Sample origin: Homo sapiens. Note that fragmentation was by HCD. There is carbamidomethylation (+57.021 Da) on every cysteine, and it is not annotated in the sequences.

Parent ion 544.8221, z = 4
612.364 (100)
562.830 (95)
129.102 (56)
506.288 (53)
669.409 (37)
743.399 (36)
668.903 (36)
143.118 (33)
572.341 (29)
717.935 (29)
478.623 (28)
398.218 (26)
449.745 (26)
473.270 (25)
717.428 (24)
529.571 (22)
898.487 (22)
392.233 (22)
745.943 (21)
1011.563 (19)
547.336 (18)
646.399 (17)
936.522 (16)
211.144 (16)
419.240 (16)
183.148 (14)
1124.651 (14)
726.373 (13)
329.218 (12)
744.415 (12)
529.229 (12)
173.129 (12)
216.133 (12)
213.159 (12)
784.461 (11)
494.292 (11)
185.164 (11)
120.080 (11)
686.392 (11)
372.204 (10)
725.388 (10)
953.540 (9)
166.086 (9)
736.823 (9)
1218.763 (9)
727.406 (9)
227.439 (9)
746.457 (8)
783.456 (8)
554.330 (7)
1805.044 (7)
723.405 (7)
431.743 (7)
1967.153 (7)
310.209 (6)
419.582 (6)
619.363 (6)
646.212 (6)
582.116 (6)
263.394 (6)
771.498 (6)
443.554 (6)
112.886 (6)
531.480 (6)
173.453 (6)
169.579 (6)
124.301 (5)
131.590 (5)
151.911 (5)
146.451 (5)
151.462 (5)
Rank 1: KTVSGVNGPLVILDHVKFPR 0.99
Modifications: none | Calculated mass: 2175.2528 Da | Precursor error: +3.0 ppm | From protein: V-type proton ATPase subunit B, brain isoform (ATP6V1B2, P21281) | Taxon: Homo sapiens | Measured neutral mass: 2175.259 Da | Stretches of unproven order: K1-V3, S4-G5, F18-R20
Fragment matches:
imm. F	120.080
internal-PL-28	183.148
internal-LV-28	185.164
internal-PL	211.144
internal-LV	213.159
internal-PLV	310.209
b3	329.218
b8^2	372.204
y6^2	392.233
y3	419.240
y7^2	449.745
b5	473.270
y12^3	478.623
y8^2	506.288
y4	547.336
b6-18	554.330
y9^2	562.830
b6	572.341
y10^2	612.364
y5	646.399
y11^2	668.903
y11^2 iso1	669.409
b7	686.392
y12^2	717.428
y12^2 iso1	717.935
b8-18	725.388
b8-17	726.373
b8	743.399
y13^2	745.943
y6	783.456
y7	898.487
b10-17	936.522
b10	953.540
y8	1011.563
y9	1124.651